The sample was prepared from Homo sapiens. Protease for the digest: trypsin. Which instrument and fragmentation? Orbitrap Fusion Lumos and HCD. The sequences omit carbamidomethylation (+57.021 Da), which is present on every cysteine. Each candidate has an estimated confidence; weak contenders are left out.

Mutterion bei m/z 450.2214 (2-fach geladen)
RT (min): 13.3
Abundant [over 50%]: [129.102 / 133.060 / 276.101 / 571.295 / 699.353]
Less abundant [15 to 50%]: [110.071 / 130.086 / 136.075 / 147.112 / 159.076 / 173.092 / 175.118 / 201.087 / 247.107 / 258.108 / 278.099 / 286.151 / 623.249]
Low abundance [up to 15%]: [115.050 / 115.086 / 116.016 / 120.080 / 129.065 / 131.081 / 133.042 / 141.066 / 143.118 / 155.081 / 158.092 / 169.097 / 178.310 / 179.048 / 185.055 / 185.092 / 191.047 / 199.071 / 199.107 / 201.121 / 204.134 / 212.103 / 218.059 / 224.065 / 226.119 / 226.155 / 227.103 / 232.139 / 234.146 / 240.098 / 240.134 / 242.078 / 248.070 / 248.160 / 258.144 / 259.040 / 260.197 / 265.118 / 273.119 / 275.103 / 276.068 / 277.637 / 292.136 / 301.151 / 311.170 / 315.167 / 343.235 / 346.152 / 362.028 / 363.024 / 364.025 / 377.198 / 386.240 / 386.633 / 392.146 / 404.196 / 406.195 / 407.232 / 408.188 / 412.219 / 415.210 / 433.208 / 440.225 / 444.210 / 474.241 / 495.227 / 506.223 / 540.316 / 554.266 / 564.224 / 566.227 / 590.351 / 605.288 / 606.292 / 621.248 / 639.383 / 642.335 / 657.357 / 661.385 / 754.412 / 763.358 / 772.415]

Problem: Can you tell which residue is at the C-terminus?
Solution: That is arginine (R).

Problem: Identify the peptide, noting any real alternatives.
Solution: AEGAPNQGR
Confidence in the match: 99%

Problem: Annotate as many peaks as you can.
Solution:
| m/z | ion |
|---|---|
| 175.12 | y1 |
| 232.14 | y2 |
| 474.24 | y4 |
| 571.30 | y5 |
| 286.15 | y5++ |
| 642.34 | y6 |
| 699.35 | y7 |
| 201.09 | b2 |
| 258.11 | b3 |
| 158.09 | y1-NH3 |
| 554.27 | y5-NH3 |
| 277.64 | y5-NH3++ |
| 240.10 | b3-H2O |
| 408.19 | b5-H2O |
| 173.09 | a2 |
| 226.12 | int(GAP) |